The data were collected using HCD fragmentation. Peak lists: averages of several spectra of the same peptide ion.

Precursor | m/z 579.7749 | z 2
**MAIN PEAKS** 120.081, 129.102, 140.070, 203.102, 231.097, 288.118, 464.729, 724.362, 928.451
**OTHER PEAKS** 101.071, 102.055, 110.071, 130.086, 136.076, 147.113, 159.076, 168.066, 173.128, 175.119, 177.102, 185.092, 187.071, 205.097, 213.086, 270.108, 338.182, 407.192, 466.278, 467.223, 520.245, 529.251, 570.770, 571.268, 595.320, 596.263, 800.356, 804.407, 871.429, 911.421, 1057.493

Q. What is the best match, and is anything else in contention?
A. TEGFEEYRK
How sure: 0.99
Next best: none in contention

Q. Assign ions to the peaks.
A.
102.055  immonium E
120.081  immonium F
129.102  y1-H2O
130.086  y1-NH3
136.076  immonium Y
147.113  y1
159.076  int(EG-CO)
177.102  int(GF-CO)
187.071  int(EG)
203.102  a2
205.097  int(GF)
213.086  b2-H2O
231.097  b2
270.108  b3-H2O
288.118  b3
464.729  y7++
466.278  y3
520.245  y8-H2O++
529.251  y8++
570.770  prec-H2O++
571.268  prec-H2O++ M+1
595.320  y4
724.362  y5
871.429  y6
911.421  y7-NH3
928.451  y7
1057.493  y8

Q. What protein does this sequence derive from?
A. Formate dehydrogenase H (fdhF, P07658), residues 249 to 257.